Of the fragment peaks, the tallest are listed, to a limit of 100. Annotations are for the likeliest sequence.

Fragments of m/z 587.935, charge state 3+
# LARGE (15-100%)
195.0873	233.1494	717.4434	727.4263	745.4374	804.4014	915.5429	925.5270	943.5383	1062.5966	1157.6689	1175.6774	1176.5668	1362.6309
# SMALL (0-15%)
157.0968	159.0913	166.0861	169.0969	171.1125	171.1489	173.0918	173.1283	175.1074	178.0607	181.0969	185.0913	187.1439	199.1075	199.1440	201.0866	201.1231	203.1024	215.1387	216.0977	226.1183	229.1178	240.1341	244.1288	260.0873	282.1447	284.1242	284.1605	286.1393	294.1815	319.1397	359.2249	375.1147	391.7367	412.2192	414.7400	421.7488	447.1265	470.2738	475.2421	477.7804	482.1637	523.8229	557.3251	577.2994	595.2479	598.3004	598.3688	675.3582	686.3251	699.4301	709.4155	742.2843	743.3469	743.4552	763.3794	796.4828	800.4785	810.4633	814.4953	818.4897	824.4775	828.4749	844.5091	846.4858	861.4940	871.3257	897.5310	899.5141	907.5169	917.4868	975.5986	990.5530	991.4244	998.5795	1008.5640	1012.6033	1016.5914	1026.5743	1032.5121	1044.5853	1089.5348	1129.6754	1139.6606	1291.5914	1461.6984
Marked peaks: imm(W) at 159.0913; y1 at 166.0861; b2 at 195.0873; y2 at 294.1815; b5 at 482.1637; y5 at 577.2994; b6 at 595.2479; b7 at 742.2843; y6 at 763.3794; b8 at 871.3257
Likeliest peptide: GHGDDIM[Oxidation]EKWPADKF
Assignment confidence: 90%
Also possible: none found
Theoretical neutral mass: 1760.7828 Da; Bonds covered: 9 of 14; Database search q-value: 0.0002; From protein: Cytochrome c oxidase subunit 5A, mitochondrial (cox-5A, P55954); Protein's organism: Caenorhabditis elegans; Cleavage: one end was not made by the enzyme; Residues the ladder does not order: G1-H2, G3-D5, P11-D13

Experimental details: Species of origin: Caenorhabditis elegans. Recorded for this sample: strain: syp-4::ha(ie29); gfp::cosa-1(meIs8); genotype: HA-tagged SYP-4, GFP-tagged COSA-1; material: meiotic nuclei from germline; time: young adult (48 hours after L1); medium: peptone-enriched nematode growth medium with E. coli OP50; treatment: bait: anti-HA antibody (SYP-4::HA); extract: anti-HA immunoprecipitation, in-gel digestion. Proteolysis was carried out with chymotrypsin.